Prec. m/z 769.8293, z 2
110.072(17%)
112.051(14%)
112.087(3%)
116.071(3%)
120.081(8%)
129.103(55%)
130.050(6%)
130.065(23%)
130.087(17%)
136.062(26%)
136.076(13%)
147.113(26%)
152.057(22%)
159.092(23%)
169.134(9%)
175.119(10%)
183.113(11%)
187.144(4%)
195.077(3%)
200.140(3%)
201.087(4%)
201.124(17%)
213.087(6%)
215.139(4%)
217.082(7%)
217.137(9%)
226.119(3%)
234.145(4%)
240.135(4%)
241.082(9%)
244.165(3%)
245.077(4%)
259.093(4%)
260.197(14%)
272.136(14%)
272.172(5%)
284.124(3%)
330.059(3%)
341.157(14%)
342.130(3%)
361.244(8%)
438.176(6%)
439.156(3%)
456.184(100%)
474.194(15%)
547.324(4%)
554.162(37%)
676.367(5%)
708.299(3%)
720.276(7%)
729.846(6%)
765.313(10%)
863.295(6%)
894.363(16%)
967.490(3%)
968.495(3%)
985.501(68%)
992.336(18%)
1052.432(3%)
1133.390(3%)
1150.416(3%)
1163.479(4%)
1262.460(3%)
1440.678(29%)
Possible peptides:
  RDS(ph)DPPDEWTLK	firm
Molecular formula: C63H96N17O26P
Matched intensity: 60%
Observed mass: 1537.644 Da
Order taken from the database: R1-D2, S3-D4, P5-D7
Matched peaks: 112.09 = Imm-R-NH3, 129.10 = y1-H2O, 130.09 = y1-NH3, 147.11 = y1, 159.09 = Imm-W, 187.14 = internal TL-CO, 213.09 = internal DP, 215.14 = internal TL, 217.08 = internal DE-CO, 245.08 = internal DE, 260.20 = y2, 272.14 = b2, 341.16 = b3-H3PO4, 342.13 = internal PDE, 361.24 = y3, 456.18 = b4-H3PO4, 547.32 = y4, 554.16 = b4, 676.37 = y5, 765.31 = b7-H3PO4, 863.30 = b7, 894.36 = b8-H3PO4, 967.49 = y8-H2O, 968.50 = y8-H2O+i, 985.50 = y8, 992.34 = b8

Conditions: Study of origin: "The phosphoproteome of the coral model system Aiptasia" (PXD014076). The sample was prepared from Exaiptasia diaphana. Urea lysis, FASP trypsin/Lys-C digestion, high pH reversed-phase fractionation, TiO2 phosphopeptide enrichment, nanoLC on C18 with Q Exactive HF (DDA) or Orbitrap Fusion Lumos (DIA). Conditions of this sample: material: whole anemones; extract: TiO2 phosphopeptide enrichment after high pH fractionation. Protease for the digest: trypsin. Note that fragments of known charge are reported as if singly charged.